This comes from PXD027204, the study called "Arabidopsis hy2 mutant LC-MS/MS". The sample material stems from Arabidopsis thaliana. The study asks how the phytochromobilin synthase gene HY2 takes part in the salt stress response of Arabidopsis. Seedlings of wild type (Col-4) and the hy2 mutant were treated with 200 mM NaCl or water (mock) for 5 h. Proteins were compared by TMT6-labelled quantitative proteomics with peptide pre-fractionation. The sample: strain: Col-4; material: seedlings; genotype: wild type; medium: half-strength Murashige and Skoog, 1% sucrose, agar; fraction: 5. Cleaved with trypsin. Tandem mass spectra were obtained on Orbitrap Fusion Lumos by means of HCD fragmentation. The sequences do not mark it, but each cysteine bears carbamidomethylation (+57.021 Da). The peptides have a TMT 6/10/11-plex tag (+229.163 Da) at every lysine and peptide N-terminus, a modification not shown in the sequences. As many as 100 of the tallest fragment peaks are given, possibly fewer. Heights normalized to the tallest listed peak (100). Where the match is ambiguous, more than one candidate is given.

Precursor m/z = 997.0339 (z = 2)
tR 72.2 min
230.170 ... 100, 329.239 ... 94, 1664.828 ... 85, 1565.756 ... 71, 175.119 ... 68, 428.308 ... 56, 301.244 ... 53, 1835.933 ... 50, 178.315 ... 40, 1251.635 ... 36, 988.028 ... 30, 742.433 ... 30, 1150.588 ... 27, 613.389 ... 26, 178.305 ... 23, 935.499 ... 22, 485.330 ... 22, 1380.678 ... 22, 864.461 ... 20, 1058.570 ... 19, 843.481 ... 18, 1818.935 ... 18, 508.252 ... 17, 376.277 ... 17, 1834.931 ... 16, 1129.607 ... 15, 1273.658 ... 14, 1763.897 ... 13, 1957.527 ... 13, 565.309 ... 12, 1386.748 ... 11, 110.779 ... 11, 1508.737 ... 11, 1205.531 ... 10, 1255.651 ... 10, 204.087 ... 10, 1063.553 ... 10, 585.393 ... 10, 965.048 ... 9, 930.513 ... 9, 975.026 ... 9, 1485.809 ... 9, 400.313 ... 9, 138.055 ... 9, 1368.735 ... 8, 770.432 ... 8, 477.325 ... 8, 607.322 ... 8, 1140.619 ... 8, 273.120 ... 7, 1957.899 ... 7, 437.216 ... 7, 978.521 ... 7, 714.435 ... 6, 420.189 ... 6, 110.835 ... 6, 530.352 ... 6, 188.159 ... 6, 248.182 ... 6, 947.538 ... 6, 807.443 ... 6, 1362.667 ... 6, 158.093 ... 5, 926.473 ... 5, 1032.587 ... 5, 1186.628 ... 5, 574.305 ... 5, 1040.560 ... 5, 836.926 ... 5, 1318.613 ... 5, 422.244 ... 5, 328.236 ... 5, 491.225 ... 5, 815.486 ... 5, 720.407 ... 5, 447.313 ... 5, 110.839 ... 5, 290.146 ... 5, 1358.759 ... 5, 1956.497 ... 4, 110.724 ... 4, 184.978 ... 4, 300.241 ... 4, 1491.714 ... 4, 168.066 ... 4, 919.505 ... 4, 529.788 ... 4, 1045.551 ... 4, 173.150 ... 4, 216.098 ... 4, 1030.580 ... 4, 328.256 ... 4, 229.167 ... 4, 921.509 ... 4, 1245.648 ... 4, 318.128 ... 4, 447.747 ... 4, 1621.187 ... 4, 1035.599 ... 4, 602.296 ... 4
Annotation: y1-NH3 (158.093) | y1 (175.119) | internal SQ (216.098) | whole tag (230.170) | y2-NH3 (273.120) | y2 (290.146) | a1 (301.244) | internal ETS (318.128) | b1 (329.239) | a2 (400.313) | y3-NH3 (420.189) | b2 (428.308) | y3 (437.216) | b3 (485.330) | y4-NH3 (491.225) | y4 (508.252) | a4 (585.393) | y5 (607.322) | b4 (613.389) | a5 (714.435) | y6 (720.407) | b5 (742.433) | y7 (807.443) | a6 (815.486) | b6 (843.481) | y8 (864.461) | b7 (930.513) | y9 (935.499) | p-H2O(2+) (988.028) | a8 (1030.580) | b8-H2O (1040.560) | y10-H2O (1045.551) | b8 (1058.570) | y10 (1063.553) | b9 (1129.607) | y11 (1150.588) | b10 (1186.628) | y12 (1251.635) | b11-H2O (1255.651) | b11 (1273.658) | a12 (1358.759) | y13-H2O (1362.667) | b12-H2O (1368.735) | y13 (1380.678) | b12 (1386.748) | b13 (1485.809) | y14-NH3 (1491.714) | y14 (1508.737) | y15 (1565.756) | y16 (1664.828) | b16 (1818.935)
Match: VVGQETSQAGSLVAFDR 0.99
PTMs: only the fixed ones
Chemical formula: C83[13C]4H142N23[15N]O29
Precursor mass error: +2.7 ppm
Bond coverage: 16 of 16
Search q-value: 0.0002
Order not shown by the fragments: none